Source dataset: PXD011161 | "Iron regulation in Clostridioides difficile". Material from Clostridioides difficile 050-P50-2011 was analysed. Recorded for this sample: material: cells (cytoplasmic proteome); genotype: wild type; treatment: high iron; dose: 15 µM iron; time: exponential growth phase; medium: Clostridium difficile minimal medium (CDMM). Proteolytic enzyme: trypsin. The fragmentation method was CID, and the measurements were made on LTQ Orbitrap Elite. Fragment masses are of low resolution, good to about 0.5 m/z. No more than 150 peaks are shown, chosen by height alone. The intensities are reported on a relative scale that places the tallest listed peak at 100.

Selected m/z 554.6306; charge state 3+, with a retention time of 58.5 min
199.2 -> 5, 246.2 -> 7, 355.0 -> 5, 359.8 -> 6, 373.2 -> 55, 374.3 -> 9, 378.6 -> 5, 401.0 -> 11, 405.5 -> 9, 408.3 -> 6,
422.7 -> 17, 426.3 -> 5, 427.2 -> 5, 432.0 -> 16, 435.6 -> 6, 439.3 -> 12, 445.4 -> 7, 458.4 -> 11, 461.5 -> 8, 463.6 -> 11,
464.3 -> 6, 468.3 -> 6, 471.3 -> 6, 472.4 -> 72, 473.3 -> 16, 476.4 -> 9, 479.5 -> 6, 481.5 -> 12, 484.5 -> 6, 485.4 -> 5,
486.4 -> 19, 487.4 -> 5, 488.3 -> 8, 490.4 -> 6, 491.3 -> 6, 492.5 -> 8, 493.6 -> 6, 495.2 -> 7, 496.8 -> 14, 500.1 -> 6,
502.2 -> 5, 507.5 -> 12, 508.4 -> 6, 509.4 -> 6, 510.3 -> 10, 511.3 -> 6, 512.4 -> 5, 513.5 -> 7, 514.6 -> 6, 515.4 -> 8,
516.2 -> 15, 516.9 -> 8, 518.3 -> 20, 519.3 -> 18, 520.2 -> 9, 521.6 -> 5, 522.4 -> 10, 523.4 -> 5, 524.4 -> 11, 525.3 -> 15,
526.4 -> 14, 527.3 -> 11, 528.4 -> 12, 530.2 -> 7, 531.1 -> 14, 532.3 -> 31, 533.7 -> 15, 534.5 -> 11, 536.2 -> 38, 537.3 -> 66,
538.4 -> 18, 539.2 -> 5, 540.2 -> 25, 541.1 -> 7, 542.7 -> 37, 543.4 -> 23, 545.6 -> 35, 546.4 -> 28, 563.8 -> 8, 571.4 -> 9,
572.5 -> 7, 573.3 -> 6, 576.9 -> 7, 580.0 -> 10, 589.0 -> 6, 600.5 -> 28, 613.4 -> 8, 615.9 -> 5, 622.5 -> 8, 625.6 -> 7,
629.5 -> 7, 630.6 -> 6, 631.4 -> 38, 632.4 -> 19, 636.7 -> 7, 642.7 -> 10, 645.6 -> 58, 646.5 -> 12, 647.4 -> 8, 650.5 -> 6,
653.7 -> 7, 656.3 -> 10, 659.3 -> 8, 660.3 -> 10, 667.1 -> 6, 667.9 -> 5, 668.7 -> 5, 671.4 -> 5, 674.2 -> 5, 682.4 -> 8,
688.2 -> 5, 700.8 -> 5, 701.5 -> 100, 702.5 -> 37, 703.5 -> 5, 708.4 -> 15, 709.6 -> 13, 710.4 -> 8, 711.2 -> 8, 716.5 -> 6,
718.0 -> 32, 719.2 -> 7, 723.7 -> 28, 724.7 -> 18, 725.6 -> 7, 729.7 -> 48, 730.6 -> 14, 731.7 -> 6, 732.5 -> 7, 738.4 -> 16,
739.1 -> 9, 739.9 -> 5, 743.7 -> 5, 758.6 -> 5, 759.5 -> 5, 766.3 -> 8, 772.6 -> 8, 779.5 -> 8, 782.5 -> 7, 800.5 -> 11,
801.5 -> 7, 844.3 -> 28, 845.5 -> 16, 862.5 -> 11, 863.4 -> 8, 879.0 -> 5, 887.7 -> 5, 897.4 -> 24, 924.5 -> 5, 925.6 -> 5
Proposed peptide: SVM(ox)ALISGSVTNIPEK
Reliability: secure
Runners-up: none
PTMs: oxidation on M3; Elemental formula: C71H124N18O25S; Theoretical neutral mass: 1660.8706 Da; Error: -0.4 ppm; Explained intensity: 31%; Bond coverage: 8 of 15; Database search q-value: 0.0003; From protein: Flagellar M-ring protein (fliF, A0A9P3U153); Protein positions: 193-208; Species: Clostridioides difficile; Neutral mass: 1660.870 Da; Stretches of unproven order: S1-V2, M3-L5, S7-S9, P14-K16
Matched peaks: 373.2 is y3, 374.3 is y3 M+1, 432.0 is b9^2+, 472.4 is b10-H2O^2+, 481.5 is b10^2+, 486.4 is y4, 487.4 is y4 M+1, 516.2 is y10^2+, 518.3 is b5, 532.3 is b11^2+, 600.5 is y5, 613.4 is b6-H2O, 631.4 is b6, 632.4 is b6 M+1, 645.6 is b13^2+, 701.5 is y6, 702.5 is y6 M+1, 738.4 is y14^2+, 782.5 is y7-H2O, 800.5 is y7, 801.5 is y7 M+1, 862.5 is b9